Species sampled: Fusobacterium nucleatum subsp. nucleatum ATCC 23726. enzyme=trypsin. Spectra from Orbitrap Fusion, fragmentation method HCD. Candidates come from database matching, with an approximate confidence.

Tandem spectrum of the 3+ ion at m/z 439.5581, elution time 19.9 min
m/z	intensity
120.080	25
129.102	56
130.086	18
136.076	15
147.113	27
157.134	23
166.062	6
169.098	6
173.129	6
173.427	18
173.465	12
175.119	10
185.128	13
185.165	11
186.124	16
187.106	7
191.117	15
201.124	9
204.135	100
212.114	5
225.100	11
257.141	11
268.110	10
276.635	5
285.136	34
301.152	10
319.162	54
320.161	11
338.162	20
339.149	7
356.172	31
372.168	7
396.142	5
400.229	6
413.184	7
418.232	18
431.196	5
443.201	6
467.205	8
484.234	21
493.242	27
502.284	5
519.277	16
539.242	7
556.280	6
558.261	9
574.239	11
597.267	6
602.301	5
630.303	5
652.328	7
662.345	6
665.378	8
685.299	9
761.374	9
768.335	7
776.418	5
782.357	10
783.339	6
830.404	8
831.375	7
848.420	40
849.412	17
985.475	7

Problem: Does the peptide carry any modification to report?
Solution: No reportable modification.

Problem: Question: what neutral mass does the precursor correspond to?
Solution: Evaluating 3 × (m/z − 1.00728) gives 1315.652 Da.

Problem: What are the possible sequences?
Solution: IAFHSNQTVDGK (0.99)

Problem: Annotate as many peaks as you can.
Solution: 120.080 Imm-F, 129.102 y1-H2O, 130.086 y1-NH3, 147.113 y1, 157.134 a2, 173.129 int(TV-CO), 185.128 b2, 186.124 y2-H2O, 187.106 y2-NH3, 201.124 int(TV), 204.135 y2, 225.100 int(HS), 257.141 int(FH-CO), 285.136 int(FH), 301.152 y3-H2O, 319.162 y3, 356.172 int(AFH), 372.168 int(FHS), 418.232 y4, 484.234 y9-H2O^2, 493.242 y9^2, 519.277 y5, 556.280 b5, 558.261 y10-NH3^2, 602.301 y11^2, 630.303 y6-NH3, 652.328 b6-H2O, 761.374 y7, 830.404 y8-H2O, 831.375 y8-NH3, 848.420 y8, 985.475 y9

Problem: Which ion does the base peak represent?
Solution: At m/z 204.135 the ion is y2, which denotes the last 2 residues (GK), charge 1+.

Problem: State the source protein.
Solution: Amidinotransferase (HMPREF0397_0388, D5RB03), residues 178 to 189.

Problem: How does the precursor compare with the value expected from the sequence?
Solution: The computed m/z is 439.5580; the error is therefore +0.3 ppm.